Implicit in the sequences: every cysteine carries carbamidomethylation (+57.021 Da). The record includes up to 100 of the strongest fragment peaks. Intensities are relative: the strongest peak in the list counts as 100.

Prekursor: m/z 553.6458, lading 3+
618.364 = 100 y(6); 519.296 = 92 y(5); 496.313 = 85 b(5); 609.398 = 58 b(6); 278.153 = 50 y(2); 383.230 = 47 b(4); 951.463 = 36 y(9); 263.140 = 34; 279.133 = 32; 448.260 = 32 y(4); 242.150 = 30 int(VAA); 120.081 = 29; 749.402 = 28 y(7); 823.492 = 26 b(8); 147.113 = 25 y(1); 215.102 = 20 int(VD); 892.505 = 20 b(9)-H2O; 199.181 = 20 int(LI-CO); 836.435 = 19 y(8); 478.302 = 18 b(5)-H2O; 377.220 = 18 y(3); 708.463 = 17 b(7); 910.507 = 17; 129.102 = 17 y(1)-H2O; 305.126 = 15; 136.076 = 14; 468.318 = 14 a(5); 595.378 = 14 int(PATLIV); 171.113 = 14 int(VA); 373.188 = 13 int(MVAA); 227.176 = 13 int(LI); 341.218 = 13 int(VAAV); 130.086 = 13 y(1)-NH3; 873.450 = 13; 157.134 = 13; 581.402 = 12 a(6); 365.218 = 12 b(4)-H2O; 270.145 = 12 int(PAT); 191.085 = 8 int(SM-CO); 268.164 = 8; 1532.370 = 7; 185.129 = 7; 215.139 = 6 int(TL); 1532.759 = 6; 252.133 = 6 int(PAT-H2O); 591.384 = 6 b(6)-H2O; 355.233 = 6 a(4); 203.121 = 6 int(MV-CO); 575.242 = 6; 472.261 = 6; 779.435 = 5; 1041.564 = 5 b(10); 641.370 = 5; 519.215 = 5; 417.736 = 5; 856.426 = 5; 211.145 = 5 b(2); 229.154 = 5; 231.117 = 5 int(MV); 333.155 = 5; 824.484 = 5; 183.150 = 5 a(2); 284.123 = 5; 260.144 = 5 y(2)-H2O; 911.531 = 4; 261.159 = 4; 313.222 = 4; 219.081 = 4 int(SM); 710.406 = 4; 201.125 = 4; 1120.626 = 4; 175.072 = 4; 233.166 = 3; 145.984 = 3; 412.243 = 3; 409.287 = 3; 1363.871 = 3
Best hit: IPATLIVDSMVAAVMK
Confidence: high, 98%
Other contenders: -
Chemical formula: C74H131N17O21S2; Theoretical neutral mass: 1657.9147 Da; Explained intensity: 76%; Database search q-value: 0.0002; Protein match: Methylthioribose-1-phosphate isomerase (PSYICH_LOCUS11207, A0A9P0D2R9); Protein positions: 219-234; Order not shown by the fragments: I1-P2, A3-T4

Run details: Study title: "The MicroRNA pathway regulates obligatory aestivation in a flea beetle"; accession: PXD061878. This one is from Psylliodes chrysocephalus. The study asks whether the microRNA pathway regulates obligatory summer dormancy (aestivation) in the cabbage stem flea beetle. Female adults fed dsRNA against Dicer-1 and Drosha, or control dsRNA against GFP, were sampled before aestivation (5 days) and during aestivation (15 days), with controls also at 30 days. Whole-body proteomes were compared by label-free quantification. Recorded for this sample: material: whole body, adult females (pool of 4). The peptides come from proteins digested with trypsin. The measurements used Q Exactive as the mass spectrometer and HCD for fragmentation.